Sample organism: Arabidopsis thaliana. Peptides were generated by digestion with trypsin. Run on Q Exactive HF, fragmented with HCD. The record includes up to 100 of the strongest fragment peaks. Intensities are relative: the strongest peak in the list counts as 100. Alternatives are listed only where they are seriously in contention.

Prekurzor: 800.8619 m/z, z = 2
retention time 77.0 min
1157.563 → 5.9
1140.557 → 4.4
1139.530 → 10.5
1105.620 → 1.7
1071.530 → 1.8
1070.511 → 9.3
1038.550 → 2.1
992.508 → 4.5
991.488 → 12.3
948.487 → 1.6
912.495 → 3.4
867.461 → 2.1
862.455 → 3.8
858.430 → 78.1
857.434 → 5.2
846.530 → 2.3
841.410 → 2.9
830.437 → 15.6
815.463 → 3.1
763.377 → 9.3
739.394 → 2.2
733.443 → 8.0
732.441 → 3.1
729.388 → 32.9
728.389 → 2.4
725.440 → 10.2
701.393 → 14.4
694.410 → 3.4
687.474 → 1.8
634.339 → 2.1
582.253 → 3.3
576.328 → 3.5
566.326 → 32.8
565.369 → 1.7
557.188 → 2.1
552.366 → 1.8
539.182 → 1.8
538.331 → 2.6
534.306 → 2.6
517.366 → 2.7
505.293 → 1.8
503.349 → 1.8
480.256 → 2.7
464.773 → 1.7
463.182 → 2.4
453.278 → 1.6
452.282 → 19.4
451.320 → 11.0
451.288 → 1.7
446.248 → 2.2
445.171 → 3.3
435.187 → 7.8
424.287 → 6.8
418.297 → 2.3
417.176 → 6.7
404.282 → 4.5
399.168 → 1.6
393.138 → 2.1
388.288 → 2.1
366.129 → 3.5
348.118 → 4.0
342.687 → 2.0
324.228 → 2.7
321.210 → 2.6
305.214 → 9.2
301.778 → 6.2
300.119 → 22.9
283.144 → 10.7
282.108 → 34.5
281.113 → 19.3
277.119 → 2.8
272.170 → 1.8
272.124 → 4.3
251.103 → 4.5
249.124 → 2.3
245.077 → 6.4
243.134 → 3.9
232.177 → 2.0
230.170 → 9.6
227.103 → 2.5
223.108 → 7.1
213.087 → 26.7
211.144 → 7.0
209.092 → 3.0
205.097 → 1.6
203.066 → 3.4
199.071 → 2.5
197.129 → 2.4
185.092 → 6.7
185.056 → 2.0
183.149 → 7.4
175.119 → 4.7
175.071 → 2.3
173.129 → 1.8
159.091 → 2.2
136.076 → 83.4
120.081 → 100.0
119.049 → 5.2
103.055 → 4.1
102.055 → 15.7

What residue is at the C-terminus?
Aspartate (D)

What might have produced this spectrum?
(tmtpro)-FNYEPDSYFD
Conf.: 0.99

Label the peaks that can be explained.
- y2 +FD, 281.113
- b1 +(tmtpro)-F, 452.282
- b2 +N, 566.326
- b3 +Y, 729.388
- b4 +E, 858.430
- b6 +PD, 1070.511
- b4-NH3, 841.410
- b7-H2O, 1139.530
- a1, 424.287
- a2, 538.331
- a3, 701.393
- a4, 830.437
- internal-DS-CO, 175.071
- internal-DS-H2O, 185.056
- internal-PD-CO, 185.092
- internal-DS, 203.066
- internal-EP-H2O, 209.092
- internal-PD, 213.087
- internal-SY-CO, 223.108
- internal-EP, 227.103
- internal-SY, 251.103
- internal-PDS-H2O, 282.108
- internal-PDS, 300.119
- internal-DSY-H2O, 348.118
- internal-DSY, 366.129
- internal-PDSY, 463.182
- imm. E, 102.055
- imm. F, 120.081
- imm. Y, 136.076
- cleaved tag, 305.214

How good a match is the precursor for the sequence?
The calculated m/z is 800.8600, so the error is +2.4 ppm.

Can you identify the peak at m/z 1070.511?
The signal at m/z 1070.511 corresponds to b6, namely the first 6 residues (FNYEPD), charge 1+.